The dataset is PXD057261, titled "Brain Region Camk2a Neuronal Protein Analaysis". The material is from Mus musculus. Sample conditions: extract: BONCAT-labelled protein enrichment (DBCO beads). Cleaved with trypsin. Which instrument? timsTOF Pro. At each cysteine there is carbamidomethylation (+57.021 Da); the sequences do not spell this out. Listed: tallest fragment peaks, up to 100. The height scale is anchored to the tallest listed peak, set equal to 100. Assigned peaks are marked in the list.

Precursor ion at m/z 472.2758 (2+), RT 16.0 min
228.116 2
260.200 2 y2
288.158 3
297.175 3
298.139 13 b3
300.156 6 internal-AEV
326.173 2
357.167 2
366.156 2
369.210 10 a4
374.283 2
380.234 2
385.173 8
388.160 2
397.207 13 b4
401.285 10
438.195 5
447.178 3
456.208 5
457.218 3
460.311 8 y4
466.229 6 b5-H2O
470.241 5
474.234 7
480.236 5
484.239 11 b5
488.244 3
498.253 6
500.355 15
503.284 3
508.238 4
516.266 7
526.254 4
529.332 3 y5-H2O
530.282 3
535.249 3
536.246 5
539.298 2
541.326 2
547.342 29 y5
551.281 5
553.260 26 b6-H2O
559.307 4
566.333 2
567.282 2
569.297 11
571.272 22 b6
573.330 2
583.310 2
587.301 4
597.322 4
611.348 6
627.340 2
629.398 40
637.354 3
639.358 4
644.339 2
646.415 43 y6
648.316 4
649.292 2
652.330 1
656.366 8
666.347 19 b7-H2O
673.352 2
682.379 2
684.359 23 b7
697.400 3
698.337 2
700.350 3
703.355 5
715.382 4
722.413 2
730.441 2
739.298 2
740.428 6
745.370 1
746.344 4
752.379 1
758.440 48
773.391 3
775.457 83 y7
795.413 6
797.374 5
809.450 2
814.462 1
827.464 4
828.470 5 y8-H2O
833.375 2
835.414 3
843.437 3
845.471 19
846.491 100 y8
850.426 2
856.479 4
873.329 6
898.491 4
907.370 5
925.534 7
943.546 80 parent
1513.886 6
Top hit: PAEVSSIIK, probability 75%
Measured neutral mass: 942.537 Da